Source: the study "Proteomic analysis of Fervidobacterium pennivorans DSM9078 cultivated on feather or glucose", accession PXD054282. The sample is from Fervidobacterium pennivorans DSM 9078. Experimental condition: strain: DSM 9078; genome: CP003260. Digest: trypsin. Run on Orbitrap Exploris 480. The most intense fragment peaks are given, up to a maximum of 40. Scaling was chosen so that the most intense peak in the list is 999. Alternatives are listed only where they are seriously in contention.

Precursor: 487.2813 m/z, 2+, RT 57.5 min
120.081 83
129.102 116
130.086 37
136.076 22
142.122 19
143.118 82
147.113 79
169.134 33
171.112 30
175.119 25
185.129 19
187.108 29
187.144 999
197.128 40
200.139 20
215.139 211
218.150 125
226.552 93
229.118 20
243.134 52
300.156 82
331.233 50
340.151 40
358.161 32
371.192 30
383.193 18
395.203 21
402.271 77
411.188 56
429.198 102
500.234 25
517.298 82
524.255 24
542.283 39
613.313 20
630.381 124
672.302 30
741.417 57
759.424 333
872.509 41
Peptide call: TLEIDALAK (99%)
Modifications: none | Cleavages seen: 8 of 8 | Source protein: Aspartate/tyrosine/aromatic aminotransferase (Ferpe_1083, H9UCE5) | Location: 12-20 | Taxon: Fervidobacterium pennivorans
Identified fragments:
| m/z | ion |
|---|---|
| 129.102 | y1-18 |
| 130.086 | y1-17 |
| 147.113 | y1 |
| 185.129 | internal-AL |
| 187.144 | a2 |
| 197.128 | b2-18 |
| 200.139 | y2-18 |
| 215.139 | b2 |
| 218.150 | y2 |
| 229.118 | internal-ID |
| 243.134 | internal-LE |
| 300.156 | internal-IDA |
| 331.233 | y3 |
| 340.151 | internal-EID-18 |
| 358.161 | internal-EID |
| 371.192 | internal-DALA |
| 402.271 | y4 |
| 429.198 | internal-EIDA |
| 517.298 | y5 |
| 630.381 | y6 |
| 741.417 | y7-18 |
| 759.424 | y7 |
| 872.509 | y8 |